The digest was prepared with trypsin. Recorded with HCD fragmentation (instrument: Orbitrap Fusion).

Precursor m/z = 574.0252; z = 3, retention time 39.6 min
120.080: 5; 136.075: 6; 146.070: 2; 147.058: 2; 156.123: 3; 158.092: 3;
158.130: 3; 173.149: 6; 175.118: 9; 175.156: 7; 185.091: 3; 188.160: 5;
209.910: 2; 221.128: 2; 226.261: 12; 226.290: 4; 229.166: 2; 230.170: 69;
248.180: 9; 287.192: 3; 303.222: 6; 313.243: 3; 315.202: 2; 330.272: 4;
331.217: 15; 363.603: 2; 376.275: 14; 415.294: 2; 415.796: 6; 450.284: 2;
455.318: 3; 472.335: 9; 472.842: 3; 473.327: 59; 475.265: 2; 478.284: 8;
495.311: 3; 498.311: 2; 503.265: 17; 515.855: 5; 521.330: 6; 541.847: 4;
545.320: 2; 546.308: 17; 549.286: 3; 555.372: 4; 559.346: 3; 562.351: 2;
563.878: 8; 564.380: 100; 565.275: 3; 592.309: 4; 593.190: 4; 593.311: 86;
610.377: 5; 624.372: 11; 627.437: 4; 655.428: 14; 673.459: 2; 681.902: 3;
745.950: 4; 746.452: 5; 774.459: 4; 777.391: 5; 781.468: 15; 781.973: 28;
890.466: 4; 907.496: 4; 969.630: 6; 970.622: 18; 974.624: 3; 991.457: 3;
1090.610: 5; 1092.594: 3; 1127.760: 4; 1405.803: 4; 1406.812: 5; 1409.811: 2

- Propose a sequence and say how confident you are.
  [TMT6plex]-TFDPSLK[TMT6plex]PK[TMT6plex]
Confidence: 99%
Lower-ranked matches: none found

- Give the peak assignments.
  564.380 y6^2; 593.311 b3; 230.170 tag ion; 473.327 y2; 331.217 b1; 376.275 y1; 655.428 PSLK[TMT6plex] internal; 624.372 b7^2; 472.335 y4^2; 478.284 b2; 303.222 a1; 415.796 y3^2; 777.391 b5; 515.855 y5^2; 120.080 imm(F); 1127.760 y6; 555.372 y6-H2O^2; 455.318 y2-H2O; 185.091 PS internal

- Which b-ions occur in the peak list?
  b1, b2, b3, b5 and b7.